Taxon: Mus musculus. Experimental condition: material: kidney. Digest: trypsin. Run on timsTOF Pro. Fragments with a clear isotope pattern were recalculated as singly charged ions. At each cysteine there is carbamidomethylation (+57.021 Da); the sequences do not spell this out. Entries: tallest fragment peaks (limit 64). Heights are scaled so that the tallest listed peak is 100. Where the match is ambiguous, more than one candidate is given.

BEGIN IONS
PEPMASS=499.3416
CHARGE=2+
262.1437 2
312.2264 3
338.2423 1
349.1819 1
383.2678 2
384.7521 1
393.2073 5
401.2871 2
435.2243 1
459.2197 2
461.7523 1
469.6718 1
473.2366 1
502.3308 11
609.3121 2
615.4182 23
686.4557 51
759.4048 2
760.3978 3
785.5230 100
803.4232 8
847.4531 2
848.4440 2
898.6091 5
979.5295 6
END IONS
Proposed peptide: VIVALTLLR [near certain]
Modifications: none; Molecular formula: C47H88N12O11; Monoisotopic mass: 996.6696 Da; Share of listed intensity explained: 83%; Backbone bonds with an ion: 6 of 8; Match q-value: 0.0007; Measured neutral mass: 996.669 Da
Marked peaks:
ion	m/z
y7	785.5230
y6	686.4557
y5	615.4182
y4	502.3308
y8	898.6091
b3	312.2264
y3	401.2871
b4	383.2678
y7-NH3++	384.7521